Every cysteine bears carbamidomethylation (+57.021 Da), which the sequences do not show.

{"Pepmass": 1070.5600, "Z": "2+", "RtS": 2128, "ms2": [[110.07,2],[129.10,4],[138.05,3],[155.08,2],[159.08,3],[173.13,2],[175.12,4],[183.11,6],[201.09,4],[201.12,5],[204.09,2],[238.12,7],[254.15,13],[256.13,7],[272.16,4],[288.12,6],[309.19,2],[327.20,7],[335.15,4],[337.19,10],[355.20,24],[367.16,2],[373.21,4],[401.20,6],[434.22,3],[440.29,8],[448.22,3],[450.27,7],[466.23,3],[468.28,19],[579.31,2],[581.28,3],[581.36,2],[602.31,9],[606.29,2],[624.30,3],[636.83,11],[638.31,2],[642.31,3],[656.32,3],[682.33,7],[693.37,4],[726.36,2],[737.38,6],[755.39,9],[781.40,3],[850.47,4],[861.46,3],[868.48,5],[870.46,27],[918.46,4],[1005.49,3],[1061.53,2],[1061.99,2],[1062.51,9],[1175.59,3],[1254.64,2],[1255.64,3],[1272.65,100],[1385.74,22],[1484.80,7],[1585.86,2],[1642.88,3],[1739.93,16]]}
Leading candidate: ISAEPGTVIPLGSHVTFVCR
Posterior probability: 0.99
Modifications: only the fixed ones | Formula: C95H154N26O28S | Calculated monoisotopic mass: 2139.1147 Da | Intensity explained: 82% | Species: Homo sapiens
Fragment annotation: H immonium at 110.07 | internal PG at 155.08 | internal SA at 159.08 | a2 at 173.13 | y1 at 175.12 | b2-H2O at 183.11 | internal AE at 201.09 | b2 at 201.12 | internal PGT-H2O at 238.12 | b3-H2O at 254.15 | internal PGT at 256.13 | b3 at 272.16 | internal SAE at 288.12 | y2 at 335.15 | internal PGTV at 355.20 | a4 at 373.21 | b4 at 401.20 | y3 at 434.22 | internal PGTVI at 468.28 | y4 at 581.28 | y11++ at 636.83 | b7-H2O at 638.31 | b7 at 656.32 | y5 at 682.33 | y12++ at 693.37 | b8-H2O at 737.38 | b8 at 755.39 | y6 at 781.40 | b9-H2O at 850.47 | y16-H2O++ at 861.46 | b9 at 868.48 | y16++ at 870.46 | y7 at 918.46 | y8 at 1005.49 | y9 at 1062.51 | y11-H2O at 1254.64 | y11 at 1272.65 | y12 at 1385.74 | y13 at 1484.80 | y14 at 1585.86 | y15 at 1642.88 | y16 at 1739.93

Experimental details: Sample: Homo sapiens. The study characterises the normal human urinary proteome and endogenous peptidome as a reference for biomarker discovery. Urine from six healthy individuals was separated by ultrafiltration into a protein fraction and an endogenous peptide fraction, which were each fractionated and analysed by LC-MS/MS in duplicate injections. Conditions of this sample: material: urine; clinical group: healthy; extract: protein fraction (ultrafiltration retentate, digested); fraction: fraction 6; method: LC-MS/MS, Q Exactive. The method of fragmentation was HCD.